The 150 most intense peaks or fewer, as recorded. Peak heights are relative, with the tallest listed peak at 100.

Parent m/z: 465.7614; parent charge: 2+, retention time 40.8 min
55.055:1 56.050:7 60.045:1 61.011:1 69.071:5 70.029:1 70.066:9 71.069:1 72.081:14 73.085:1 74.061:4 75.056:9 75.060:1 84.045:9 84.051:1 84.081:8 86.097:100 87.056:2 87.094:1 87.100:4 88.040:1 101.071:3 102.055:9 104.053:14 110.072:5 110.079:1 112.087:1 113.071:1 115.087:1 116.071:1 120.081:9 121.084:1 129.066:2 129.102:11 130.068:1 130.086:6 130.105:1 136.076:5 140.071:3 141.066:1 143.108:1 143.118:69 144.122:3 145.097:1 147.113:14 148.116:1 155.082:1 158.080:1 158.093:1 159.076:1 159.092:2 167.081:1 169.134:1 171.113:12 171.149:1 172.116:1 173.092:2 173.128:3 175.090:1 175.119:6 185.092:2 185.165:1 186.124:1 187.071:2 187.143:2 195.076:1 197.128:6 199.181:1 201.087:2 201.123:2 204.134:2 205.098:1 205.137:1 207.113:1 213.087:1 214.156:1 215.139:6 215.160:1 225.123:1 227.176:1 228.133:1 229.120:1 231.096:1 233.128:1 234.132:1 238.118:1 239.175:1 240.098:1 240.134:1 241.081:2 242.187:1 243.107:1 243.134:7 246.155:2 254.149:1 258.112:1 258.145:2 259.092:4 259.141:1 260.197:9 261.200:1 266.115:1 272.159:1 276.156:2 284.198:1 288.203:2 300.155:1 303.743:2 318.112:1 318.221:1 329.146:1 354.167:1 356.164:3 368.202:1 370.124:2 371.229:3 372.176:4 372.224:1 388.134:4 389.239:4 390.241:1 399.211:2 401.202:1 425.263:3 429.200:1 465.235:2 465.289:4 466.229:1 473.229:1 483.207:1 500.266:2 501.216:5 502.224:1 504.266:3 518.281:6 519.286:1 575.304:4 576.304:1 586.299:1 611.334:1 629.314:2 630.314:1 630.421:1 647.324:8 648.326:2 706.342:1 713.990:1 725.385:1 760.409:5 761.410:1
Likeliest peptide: GIIEEEIK
Probability: 0.99
Theoretical neutral mass: 929.5070 Da
Precursor error: +1.4 ppm
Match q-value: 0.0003
Measured neutral mass: 929.508 Da
Annotated peaks: 147.113 = y1; 260.197 = y2; 389.239 = y3; 518.281 = y4; 647.324 = y5; 760.409 = y6; 171.113 = b2; 284.198 = b3; 129.102 = y1-H2O; 130.086 = y1-NH3; 242.187 = y2-H2O; 371.229 = y3-H2O; 500.266 = y4-H2O; 629.314 = y5-H2O; 143.118 = a2; 199.181 = internal-II-CO; 215.139 = internal-IE-CO; 225.123 = internal-IE-H2O; 227.176 = internal-II; 231.096 = internal-EE-CO; 241.081 = internal-EE-H2O; 243.134 = internal-IE; 259.092 = internal-EE; 354.167 = internal-IEE-H2O; 370.124 = internal-EEE-H2O; 372.176 = internal-IEE; 388.134 = internal-EEE; 501.216 = internal-IEEE; 84.045 = immonium E-H2O; 84.081 = immonium K-NH3; 86.097 = immonium L/I; 102.055 = immonium E; 87.100 = immonium L/I M+1; 130.105 = y1-H2O M+1; 144.122 = a2 M+1; 148.116 = y1 M+1; 172.116 = b2 M+1; 261.200 = y2 M+1; 390.241 = y3 M+1; 502.224 = internal-IEEE M+1; 519.286 = y4 M+1; 630.314 = y5-H2O M+1; 648.326 = y5 M+1; 761.410 = y6 M+1

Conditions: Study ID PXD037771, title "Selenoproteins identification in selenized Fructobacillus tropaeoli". Derived from Fructobacillus tropaeoli. Cell-free extract separated by SEC (Superdex 200) with ICP-MS detection of Se; main peak collected, reduced (DTT), alkylated (iodoacetamide), trypsin digested on filter; nanoLC C18 90 min gradient, Q Exactive HF MS/MS. Proteolysis: trypsin. Acquired on Q Exactive HF with HCD.